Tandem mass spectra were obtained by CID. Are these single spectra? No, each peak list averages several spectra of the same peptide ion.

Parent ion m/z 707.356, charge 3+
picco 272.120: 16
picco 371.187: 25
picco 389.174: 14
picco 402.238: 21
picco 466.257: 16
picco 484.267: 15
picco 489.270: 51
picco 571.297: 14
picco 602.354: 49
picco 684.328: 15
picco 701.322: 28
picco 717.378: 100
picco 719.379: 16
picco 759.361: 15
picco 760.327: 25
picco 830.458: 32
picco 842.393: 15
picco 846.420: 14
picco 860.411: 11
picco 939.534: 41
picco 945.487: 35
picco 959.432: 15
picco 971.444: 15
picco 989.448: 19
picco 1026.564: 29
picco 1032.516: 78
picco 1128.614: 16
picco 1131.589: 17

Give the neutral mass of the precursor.
First m/z − 1.00728, then × 3: 2119.046 Da.

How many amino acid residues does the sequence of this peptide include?
Number of residues: 20.

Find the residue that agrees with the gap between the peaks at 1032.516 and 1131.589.
Here the gap is 99.073, a match for valine (V) with its residue mass of 99.068.

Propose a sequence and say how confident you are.
EAAVISMGTEVSDLDLSNIR 0.99

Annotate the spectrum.
y3+ 402.24
y4+ 489.27
y5+ 602.35
y6+ 717.38
y7+ 830.46
y8+ 945.49
y9+ 1032.52
y10+ 1131.59
b3+ 272.12
b4+ 371.19
b5+ 484.27
b6+ 571.30
b8+ 759.36
b9+ 860.41
b10+ 989.45
b5-H2O+ 466.26
b7-H2O+ 684.33
b9-H2O+ 842.39
b10-H2O+ 971.44
internal ISMG 389.17

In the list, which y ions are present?
y3, y4, y5, y6, y7, y8, y9 and y10.

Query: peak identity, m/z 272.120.
Peak at m/z 272.120, assigned b3+: the first 3 residues (EAA), charge 1+.